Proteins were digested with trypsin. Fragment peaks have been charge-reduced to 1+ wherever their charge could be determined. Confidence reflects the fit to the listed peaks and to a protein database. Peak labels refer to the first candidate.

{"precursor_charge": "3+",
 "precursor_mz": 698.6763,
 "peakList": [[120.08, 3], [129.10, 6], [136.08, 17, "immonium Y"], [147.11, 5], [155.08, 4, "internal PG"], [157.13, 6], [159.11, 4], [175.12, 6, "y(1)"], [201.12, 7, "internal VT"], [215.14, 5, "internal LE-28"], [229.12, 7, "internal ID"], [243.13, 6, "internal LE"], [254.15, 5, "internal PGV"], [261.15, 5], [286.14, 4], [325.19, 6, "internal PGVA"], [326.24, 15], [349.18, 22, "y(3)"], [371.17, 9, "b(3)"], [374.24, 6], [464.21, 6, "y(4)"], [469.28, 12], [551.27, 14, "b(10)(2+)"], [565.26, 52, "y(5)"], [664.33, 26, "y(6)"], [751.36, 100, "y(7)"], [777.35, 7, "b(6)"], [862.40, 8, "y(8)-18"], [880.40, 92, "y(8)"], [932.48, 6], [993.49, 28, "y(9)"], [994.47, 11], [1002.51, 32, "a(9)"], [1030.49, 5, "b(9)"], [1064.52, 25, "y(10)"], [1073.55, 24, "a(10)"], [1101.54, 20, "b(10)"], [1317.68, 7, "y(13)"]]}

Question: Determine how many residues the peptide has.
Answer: A total of 19 residues.

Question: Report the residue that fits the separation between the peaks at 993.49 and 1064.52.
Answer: The distance between the peaks is 71.03, which fits the residue mass of alanine (A), 71.04.

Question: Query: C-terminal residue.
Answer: Residue: arginine (R).

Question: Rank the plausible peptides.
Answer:
1. C(cam)PIDKYPGVALESVTDSSR - confident, 99%

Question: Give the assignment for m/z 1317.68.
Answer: Assignment for m/z 1317.68: y(13), i.e. the last 13 residues (PGVALESVTDSSR), charge 1+.

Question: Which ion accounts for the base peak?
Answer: The peak at m/z 751.36 is y(7): the last 7 residues (SVTDSSR), charge 1+.

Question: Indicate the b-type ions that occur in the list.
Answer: b3, b6, b9 and b10.